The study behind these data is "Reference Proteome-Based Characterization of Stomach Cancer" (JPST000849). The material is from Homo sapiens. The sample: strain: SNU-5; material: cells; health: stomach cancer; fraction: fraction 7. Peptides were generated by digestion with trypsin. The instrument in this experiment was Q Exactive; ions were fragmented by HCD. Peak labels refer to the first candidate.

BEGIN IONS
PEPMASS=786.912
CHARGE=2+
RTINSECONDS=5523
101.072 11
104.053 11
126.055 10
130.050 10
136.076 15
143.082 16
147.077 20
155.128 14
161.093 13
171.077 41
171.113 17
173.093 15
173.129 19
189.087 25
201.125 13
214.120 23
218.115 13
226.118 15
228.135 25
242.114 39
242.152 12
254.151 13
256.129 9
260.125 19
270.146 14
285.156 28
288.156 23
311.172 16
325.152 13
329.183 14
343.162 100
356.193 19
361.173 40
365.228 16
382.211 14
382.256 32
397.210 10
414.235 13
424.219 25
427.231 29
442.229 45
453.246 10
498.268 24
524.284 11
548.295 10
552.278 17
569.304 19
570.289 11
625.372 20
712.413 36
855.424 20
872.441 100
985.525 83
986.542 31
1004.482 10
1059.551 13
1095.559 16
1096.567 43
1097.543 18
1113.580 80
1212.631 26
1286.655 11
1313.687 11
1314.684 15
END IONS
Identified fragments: Imm-Q 101.072, y1 155.128, a2 161.093, b2-H2O 171.077, int TA 173.093, int TV-CO 173.129, b2 189.087, int TV 201.125, int VN 214.120, int VQ 228.135, b3-H2O 242.114, int QI 242.152, b3 260.125, int TVQ-H2O 311.172, int TVQ 329.183, b4-H2O 343.162, b4 361.173, y3-NH3 365.228, y3 382.256, int SVNL 414.235, b5-H2O 442.229, y10-H2O++ 548.295, b6-H2O 570.289, y6 625.372, y7 712.413, y8-NH3 855.424, y8 872.441, y9 985.525, y10-H2O 1095.559, y10-NH3 1096.567, y10 1113.580, y11 1212.631, y12 1313.687, y12 M+1 1314.684
What it could be:
- STATVQIC[Carbamidomethyl]SGSVNLK[Label:13C(6)15N(2)] [0.99]
Modifications: carbamidomethylation on C8 and a heavy SILAC label on K15 | Chemical formula: C58[13C]6H113N17[15N]2O24S | Share of listed intensity explained: 68% | Cleavages seen: 10 of 14 | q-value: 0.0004 | Source protein: Protein odr-4 homolog (ODR4, Q5SWX8) | Neutral mass: 1571.809 Da | Order not shown by the fragments: S1-T2, G10-V12, N13-L14